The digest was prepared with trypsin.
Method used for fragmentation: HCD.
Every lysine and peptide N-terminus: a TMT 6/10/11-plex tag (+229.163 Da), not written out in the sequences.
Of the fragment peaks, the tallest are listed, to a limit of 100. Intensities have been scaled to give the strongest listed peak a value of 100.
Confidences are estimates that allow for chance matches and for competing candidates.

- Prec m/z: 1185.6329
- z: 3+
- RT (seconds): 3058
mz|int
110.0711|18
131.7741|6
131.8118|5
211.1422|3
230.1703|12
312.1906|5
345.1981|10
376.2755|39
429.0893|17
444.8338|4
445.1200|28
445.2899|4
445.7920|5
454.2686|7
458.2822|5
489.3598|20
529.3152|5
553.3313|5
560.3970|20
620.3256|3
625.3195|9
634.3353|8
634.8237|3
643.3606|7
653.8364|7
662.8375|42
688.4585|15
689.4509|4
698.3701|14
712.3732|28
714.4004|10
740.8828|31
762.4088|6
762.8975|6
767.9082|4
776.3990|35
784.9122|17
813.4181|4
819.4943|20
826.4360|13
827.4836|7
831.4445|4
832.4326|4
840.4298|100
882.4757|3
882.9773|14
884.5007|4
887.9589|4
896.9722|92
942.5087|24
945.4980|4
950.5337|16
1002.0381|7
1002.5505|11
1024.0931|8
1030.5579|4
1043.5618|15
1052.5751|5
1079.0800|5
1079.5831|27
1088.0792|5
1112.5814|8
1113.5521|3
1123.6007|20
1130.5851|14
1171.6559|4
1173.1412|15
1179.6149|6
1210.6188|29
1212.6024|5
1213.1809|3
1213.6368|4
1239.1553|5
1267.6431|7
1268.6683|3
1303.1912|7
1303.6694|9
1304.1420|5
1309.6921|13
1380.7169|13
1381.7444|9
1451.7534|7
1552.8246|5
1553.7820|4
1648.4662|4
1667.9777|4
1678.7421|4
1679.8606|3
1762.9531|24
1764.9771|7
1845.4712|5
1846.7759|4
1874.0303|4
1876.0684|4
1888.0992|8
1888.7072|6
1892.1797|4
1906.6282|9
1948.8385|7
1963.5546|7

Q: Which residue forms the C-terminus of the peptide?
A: Lysine (K).

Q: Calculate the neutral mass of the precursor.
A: With 1.00728 as the proton mass, (m/z − 1.00728) × 3 = 3553.877 Da.

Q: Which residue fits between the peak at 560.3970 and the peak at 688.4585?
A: The two peaks differ by 128.0615; this matches glutamine (Q), residue mass 128.0586.

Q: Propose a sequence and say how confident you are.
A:
* DLANALDTSHGVGAQLPLTAAVMEMMQALK | 99%

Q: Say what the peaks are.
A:
- y1, 376.2755
- y2, 489.3598
- y3, 560.3970
- y4, 688.4585
- y5, 819.4943
- y6, 950.5337
- y7, 1079.5831
- y8, 1210.6188
- y9, 1309.6921
- y10, 1380.7169
- y11, 1451.7534
- y12, 1552.8246
- y14, 1762.9531
- y16++, 1002.5505
- b1, 345.1981
- b2, 458.2822
- b3, 529.3152
- b4, 643.3606
- b5, 714.4004
- b6, 827.4836
- b7, 942.5087
- b8, 1043.5618
- b9, 1130.5851
- b10, 1267.6431
- b10++, 634.3353
- b11++, 662.8375
- b12++, 712.3732
- b13++, 740.8828
- b14++, 776.3990
- b15, 1679.8606
- b15++, 840.4298
- b16++, 896.9722
- b17++, 945.4980
- b18++, 1002.0381
- b19++, 1052.5751
- b20++, 1088.0792
- b21++, 1123.6007
- b22++, 1173.1412
- b24++, 1303.1912
- y12-H2O++, 767.9082
- b9-H2O, 1112.5814
- b9-NH3, 1113.5521
- b10-H2O++, 625.3195
- b11-H2O++, 653.8364
- b16-H2O++, 887.9589
- b20-H2O++, 1079.0800
- precursor-H2O+++, 1179.6149
- internal LP, 211.1422
- internal PLT, 312.1906
- internal PLTAA, 454.2686
- internal PLTAAV, 553.3313
- imm(H), 110.0711
- cleaved tag, 230.1703

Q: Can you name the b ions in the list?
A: b1, b2, b3, b4, b5, b6, b7, b8, b9, b10, b11, b12, b13, b14, b15, b16, b17, b18, b19, b20, b21, b22 and b24.

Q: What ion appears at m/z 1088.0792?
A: The ion b20++ gives the peak at m/z 1088.0792; it corresponds to the first 20 residues (DLANALDTSHGVGAQLPLTA), charge 2+.

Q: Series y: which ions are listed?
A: y1, y2, y3, y4, y5, y6, y7, y8, y9, y10, y11, y12, y14 and y16.